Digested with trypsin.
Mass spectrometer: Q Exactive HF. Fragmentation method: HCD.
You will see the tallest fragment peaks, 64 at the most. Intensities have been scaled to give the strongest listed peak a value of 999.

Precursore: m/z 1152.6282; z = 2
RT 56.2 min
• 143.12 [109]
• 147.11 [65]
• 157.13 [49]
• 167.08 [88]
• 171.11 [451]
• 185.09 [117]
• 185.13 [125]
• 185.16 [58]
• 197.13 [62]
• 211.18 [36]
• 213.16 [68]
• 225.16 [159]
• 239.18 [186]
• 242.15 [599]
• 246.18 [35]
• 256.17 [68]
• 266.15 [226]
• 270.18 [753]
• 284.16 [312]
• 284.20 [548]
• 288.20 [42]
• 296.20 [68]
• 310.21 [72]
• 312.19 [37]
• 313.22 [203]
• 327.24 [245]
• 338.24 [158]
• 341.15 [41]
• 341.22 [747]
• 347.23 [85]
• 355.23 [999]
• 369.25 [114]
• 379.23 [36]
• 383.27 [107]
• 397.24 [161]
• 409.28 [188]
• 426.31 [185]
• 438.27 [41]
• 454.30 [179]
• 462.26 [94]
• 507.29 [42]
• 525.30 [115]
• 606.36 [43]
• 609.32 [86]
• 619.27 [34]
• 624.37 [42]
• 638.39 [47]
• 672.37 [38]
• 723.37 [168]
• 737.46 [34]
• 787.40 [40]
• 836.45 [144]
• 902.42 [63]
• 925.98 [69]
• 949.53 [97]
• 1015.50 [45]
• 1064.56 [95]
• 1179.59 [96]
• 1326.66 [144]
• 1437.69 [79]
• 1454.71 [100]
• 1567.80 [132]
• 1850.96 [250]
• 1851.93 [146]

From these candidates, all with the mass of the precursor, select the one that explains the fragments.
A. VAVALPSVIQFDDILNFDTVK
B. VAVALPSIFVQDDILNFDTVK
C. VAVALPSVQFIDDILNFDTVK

Which one? A, VAVALPSVIQFDDILNFDTVK.

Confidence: high, 99%
Peak identities: 355.23 int(AVAL), 270.18 b3, 341.22 b4, 242.15 int(IQ), 284.20 int(VAL), 171.11 b2, 284.16 int(PSV), 1850.96 y16, 266.15 int(PSV-18), 313.22 a4, 426.31 a5, 454.30 b5, 723.37 y6, 397.24 int(LPSV), 836.45 y7, 1326.66 y11, 1567.80 y13, 185.13 int(AL), 185.09 int(PS), 525.30 int(PSVIQ), 143.12 a2, 1454.71 y12, 949.53 y8, 1179.59 y10, 1064.56 y9, 462.26 y4, 167.08 int(PS-18), 609.32 y5, 347.23 y3, 1437.69 y12-17, 925.98 y16(2+), 213.16 int(VI), 147.11 y1, 185.16 int(VI-28), 157.13 int(AL-28), 638.39 b7, 672.37 int(PSVIQF), 246.18 y2, 737.46 b8